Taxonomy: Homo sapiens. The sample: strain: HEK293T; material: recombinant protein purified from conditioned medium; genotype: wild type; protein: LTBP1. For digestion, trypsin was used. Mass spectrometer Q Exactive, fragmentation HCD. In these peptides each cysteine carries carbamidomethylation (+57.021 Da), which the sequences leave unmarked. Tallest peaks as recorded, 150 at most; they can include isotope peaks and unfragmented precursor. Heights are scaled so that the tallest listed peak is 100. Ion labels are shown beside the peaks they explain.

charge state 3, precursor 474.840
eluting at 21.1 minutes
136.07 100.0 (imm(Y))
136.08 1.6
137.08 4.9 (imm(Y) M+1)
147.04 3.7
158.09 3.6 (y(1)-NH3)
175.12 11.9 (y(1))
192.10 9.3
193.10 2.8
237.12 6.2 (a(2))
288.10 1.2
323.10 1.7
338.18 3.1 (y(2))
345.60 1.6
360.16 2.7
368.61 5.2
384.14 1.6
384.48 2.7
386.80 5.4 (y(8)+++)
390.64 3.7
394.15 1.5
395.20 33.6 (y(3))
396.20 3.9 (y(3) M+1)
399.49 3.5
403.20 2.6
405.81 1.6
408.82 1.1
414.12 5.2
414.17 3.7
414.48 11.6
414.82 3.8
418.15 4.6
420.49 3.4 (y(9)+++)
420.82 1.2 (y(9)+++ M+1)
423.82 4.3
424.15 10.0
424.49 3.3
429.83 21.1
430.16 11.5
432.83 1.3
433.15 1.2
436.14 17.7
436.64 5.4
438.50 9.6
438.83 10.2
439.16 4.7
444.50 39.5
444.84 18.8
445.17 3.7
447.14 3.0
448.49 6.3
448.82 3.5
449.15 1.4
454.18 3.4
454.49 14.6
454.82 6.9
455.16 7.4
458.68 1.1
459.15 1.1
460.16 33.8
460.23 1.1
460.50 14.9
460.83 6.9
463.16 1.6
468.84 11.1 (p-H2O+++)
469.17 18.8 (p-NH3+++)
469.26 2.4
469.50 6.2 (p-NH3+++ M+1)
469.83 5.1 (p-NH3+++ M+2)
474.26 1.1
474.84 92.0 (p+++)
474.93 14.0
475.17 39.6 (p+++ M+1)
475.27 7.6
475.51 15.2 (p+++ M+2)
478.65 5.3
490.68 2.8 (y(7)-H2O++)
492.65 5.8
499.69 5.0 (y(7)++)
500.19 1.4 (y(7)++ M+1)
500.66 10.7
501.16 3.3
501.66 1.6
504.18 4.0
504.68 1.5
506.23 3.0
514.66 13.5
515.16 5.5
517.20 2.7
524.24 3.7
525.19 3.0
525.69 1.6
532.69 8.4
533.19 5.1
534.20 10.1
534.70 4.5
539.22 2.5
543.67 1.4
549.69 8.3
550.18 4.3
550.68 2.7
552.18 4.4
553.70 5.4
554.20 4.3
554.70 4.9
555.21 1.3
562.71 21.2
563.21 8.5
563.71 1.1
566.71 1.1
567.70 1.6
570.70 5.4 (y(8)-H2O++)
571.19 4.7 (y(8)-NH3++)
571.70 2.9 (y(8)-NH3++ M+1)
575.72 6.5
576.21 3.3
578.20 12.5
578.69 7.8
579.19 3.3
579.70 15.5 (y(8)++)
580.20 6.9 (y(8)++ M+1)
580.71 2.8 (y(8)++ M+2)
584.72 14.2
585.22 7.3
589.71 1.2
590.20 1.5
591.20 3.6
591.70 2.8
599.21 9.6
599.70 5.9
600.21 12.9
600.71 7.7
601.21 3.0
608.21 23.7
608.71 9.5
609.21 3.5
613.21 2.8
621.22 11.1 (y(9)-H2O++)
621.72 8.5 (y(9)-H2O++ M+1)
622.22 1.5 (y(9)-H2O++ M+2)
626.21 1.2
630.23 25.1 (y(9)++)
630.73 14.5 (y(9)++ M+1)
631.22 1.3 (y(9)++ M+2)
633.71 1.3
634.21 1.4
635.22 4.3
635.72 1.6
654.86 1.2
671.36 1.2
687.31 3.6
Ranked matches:
- YTCICYEGYR with a calcium ion in place of two protons (+37.947 Da) (unlocalised) (confidence 0.90)
From protein: Latent-transforming growth factor beta-binding protein 1 (LTBP1, Q14766)